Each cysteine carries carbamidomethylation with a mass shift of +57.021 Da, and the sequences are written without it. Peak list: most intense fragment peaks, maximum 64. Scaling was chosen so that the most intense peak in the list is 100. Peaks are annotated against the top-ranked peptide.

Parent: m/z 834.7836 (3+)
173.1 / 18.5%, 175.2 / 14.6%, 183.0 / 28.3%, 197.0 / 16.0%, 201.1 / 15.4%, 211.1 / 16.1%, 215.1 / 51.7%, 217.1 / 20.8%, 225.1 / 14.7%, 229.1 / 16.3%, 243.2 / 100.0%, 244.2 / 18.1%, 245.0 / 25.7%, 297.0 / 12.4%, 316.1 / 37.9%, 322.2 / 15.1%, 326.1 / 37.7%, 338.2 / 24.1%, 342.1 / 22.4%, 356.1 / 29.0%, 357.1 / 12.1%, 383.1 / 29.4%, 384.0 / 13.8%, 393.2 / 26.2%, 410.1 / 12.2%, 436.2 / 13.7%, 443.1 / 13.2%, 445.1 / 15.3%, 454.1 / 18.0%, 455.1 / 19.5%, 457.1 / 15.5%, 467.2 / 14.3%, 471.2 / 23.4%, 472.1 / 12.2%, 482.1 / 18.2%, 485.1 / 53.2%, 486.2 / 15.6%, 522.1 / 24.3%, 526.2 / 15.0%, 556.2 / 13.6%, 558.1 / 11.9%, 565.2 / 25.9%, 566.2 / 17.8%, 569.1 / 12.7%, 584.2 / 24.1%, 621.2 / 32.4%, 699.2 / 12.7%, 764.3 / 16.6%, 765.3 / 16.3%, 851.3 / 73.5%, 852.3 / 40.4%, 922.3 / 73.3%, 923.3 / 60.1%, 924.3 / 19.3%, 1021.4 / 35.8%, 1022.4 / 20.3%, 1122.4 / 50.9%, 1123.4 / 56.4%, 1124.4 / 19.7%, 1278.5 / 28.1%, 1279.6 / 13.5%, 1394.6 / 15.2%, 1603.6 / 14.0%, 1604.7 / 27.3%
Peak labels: y3 +AFR = 393.2, y3²⁺ = 197.0, y4 +E = 522.1, y5 +V = 621.2, y6 +E[+14.0157] = 764.3, y7 +S = 851.3, y8 +A = 922.3, y9 +V = 1021.4, y10 +T = 1122.4, y12 +GV = 1278.5, y15 +PLD = 1603.6, b3 +EII = 356.1, b4 +E = 485.1, b5 +V = 584.2, b3-H2O = 338.2, b4-H2O = 467.2, a2 = 215.1, a4 = 457.1, a5 = 556.2, b4²⁺ or b2 = 243.2, b4 M+1 = 486.2, y7 M+1 = 852.3, y9 M+1 = 1022.4, y12 M+1 = 1279.6
Peptide: EIIEVPFAPLDGVTVASE[+14.0157]VEAFR
Confidence: fairly high
Mods: methylation on E18
Molecular formula: C115H180N26O36
Explained intensity: 49%
Bond coverage: 13 of 22
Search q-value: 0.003
Protein: Putative major head protein (ORF122, F1D1E5)
Residues: 77-99

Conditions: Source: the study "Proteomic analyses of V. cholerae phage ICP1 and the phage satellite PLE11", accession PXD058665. Species listed for the study: Vibrio cholerae O1 biovar El Tor str. N16961 and Vibrio phage ICP1_2006_E. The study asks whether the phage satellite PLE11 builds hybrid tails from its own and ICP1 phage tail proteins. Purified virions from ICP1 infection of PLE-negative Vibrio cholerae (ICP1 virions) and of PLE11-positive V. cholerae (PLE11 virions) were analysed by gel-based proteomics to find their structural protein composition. The sample: strain: ICP1_2006_Dha_E deltaCRISPR deltacas2-3; material: purified ICP1 virions; genotype: PLE-negative host; treatment: infection with ICP1_2006_Dha_E deltaCRISPR deltacas2-3 at MOI 2.5. Enzyme used for proteolysis: trypsin. Data were collected with HCD fragmentation on Orbitrap Fusion Lumos. Fragments were measured at unit resolution, so match them within 0.5 m/z.